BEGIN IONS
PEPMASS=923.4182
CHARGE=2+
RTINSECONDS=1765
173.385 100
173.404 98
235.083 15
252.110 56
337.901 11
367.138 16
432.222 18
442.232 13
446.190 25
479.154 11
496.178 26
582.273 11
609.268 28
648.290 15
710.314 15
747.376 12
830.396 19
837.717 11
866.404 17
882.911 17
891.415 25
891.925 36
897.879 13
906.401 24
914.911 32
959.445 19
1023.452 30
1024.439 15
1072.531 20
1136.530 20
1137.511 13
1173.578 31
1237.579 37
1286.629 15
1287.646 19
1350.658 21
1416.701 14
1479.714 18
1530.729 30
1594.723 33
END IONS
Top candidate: NHDELTLEM(ox)VTDQER
Probability correct: 99%
PTMs: oxidation on M9
Elemental formula: C74H120N22O31S
Calculated monoisotopic mass: 1844.8211 Da
Explained intensity: 52%
Source protein: maltose alpha-D-glucosyltransferase (treS, A0A0D8FYM6)
Measured neutral mass: 1844.822 Da
Assigned peaks:
- b2-NH3, 235.083
- b2, 252.110
- b3, 367.138
- y3, 432.222
- b4-NH3, 479.154
- b4, 496.178
- b5, 609.268
- y5, 648.290
- b6, 710.314
- y6, 747.376
- y14²⁺, 866.404
- parent-NH3²⁺, 914.911
- y8-CH4SO, 959.445
- y8, 1023.452
- y9-CH4SO, 1072.531
- y9, 1136.530
- y10-CH4SO, 1173.578
- y10, 1237.579
- y11, 1350.658
- y12, 1479.714
- y13-CH4SO, 1530.729
- y13, 1594.723

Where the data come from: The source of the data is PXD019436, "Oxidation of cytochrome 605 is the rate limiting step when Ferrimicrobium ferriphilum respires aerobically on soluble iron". The origin of the sample is Ferrimicrobium acidiphilum DSM 19497. Conditions of this sample: run type: fraction series; strain: DSM 19497; material: cells; fraction: basic reverse phase fraction 03. Proteolysis: trypsin. Instrument = Orbitrap Fusion; fragmentation = HCD.